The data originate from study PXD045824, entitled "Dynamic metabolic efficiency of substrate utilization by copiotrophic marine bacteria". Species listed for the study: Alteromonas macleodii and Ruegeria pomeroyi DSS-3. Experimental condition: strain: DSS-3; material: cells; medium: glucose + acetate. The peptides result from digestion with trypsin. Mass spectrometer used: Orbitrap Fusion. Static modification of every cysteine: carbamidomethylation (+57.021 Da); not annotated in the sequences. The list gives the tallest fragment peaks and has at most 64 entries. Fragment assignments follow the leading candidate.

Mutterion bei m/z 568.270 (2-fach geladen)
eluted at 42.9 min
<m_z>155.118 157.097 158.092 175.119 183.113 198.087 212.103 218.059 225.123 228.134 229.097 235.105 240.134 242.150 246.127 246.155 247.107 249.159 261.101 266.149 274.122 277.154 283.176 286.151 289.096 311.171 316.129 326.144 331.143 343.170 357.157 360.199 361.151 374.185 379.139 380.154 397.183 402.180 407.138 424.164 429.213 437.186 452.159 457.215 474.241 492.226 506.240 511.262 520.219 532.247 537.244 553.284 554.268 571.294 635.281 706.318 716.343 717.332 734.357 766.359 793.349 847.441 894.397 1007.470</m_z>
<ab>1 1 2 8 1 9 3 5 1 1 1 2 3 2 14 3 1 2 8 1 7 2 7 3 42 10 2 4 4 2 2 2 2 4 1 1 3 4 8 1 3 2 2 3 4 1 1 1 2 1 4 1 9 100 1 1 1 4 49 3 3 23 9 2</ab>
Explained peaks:
- y1, 175.119
- y2, 246.155
- y3, 360.199
- y4, 474.241
- y5, 571.294
- y5²⁺, 286.151
- y6, 734.357
- y7, 847.441
- y8, 1007.470
- b3, 289.096
- b4, 402.180
- y1-NH3, 158.092
- y3-NH3, 343.170
- y4-NH3, 457.215
- y5-NH3, 554.268
- y6-NH3, 717.332
- a3, 261.101
- a4, 374.185
- internal PN, 212.103
- internal GC, 218.059
- internal CL-CO, 246.127
- internal LY-CO, 249.159
- internal CL, 274.122
- internal LY, 277.154
- internal PNN, 326.144
- internal GCL, 331.143
- internal PNNA, 397.183
- internal CLY, 437.186
Sequences that fit:
* AGCLYPNNAR, 0.99
Modified residues: only the fixed ones
Molecular formula: C47H74N16O15S
Theoretical neutral mass: 1134.5240 Da
Backbone bonds with an ion: 8 of 9
Protein: Probable branched-chain-amino-acid aminotransferase (SPO0388, Q5LXH5)
Species: Ruegeria pomeroyi
Probable co-eluting peptide: IQTSAEEAMR, charge 2, m/z 568.27; its peaks: b2 242.150, y4 506.240, y5 635.281, y6 706.318, y7 793.349, y8 894.397